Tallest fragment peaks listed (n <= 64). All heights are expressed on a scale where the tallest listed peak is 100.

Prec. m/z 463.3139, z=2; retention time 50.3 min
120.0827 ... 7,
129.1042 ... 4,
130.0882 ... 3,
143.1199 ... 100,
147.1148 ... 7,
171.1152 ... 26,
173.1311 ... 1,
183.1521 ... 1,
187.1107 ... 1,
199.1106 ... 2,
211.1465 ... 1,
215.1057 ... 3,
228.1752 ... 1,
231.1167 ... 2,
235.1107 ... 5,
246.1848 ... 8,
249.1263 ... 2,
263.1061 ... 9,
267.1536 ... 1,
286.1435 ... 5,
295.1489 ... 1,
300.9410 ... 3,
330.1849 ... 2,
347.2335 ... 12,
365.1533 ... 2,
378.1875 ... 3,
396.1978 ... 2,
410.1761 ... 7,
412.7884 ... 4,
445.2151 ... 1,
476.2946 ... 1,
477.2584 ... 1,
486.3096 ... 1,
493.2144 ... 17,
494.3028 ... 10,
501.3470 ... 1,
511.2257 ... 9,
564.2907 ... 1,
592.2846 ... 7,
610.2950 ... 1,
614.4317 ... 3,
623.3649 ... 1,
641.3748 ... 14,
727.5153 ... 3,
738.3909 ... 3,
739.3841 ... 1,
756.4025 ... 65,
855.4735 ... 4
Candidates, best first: {"TPLLLLQK": "90%"}
PTMs: none
Molecular formula: C44H80N10O11
Mass error: +13.4 ppm
Share of listed intensity explained: 14%
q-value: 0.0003
Assignments:
120.0827 ... 7 unassigned,
129.1042 ... 4 y_1-H2O,
130.0882 ... 3 y_1-NH3,
143.1199 ... 100 unassigned,
147.1148 ... 7 y_1,
171.1152 ... 26 a_2,
173.1311 ... 1 unassigned,
183.1521 ... 1 unassigned,
187.1107 ... 1 unassigned,
199.1106 ... 2 b_2,
211.1465 ... 1 unassigned,
215.1057 ... 3 unassigned,
228.1752 ... 1 unassigned,
231.1167 ... 2 unassigned,
235.1107 ... 5 unassigned,
246.1848 ... 8 unassigned,
249.1263 ... 2 unassigned,
263.1061 ... 9 unassigned,
267.1536 ... 1 unassigned,
286.1435 ... 5 unassigned,
295.1489 ... 1 unassigned,
300.9410 ... 3 unassigned,
330.1849 ... 2 unassigned,
347.2335 ... 12 unassigned,
365.1533 ... 2 unassigned,
378.1875 ... 3 unassigned,
396.1978 ... 2 unassigned,
410.1761 ... 7 unassigned,
412.7884 ... 4 y_7++,
445.2151 ... 1 unassigned,
476.2946 ... 1 unassigned,
477.2584 ... 1 unassigned,
486.3096 ... 1 unassigned,
493.2144 ... 17 unassigned,
494.3028 ... 10 unassigned,
501.3470 ... 1 y_4,
511.2257 ... 9 unassigned,
564.2907 ... 1 unassigned,
592.2846 ... 7 unassigned,
610.2950 ... 1 unassigned,
614.4317 ... 3 y_5,
623.3649 ... 1 unassigned,
641.3748 ... 14 unassigned,
727.5153 ... 3 y_6,
738.3909 ... 3 unassigned,
739.3841 ... 1 unassigned,
756.4025 ... 65 unassigned,
855.4735 ... 4 unassigned
Likely co-fragmented peptide: AVDFFTVK (2+, m/z 463.76): y_2 246.1848, b_3 286.1435, y_3 347.2335, y_4 494.3028, y_5 641.3748, y_6 756.4025, y_7 855.4735

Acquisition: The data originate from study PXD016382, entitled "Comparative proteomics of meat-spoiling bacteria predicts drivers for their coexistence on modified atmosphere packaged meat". The sample: material: bacterial cells; medium: meat simulation medium; time: exponential growth phase. Proteins were proteolysed with trypsin. The mass spectrometer used was Q Exactive HF-X, with HCD as the fragmentation method.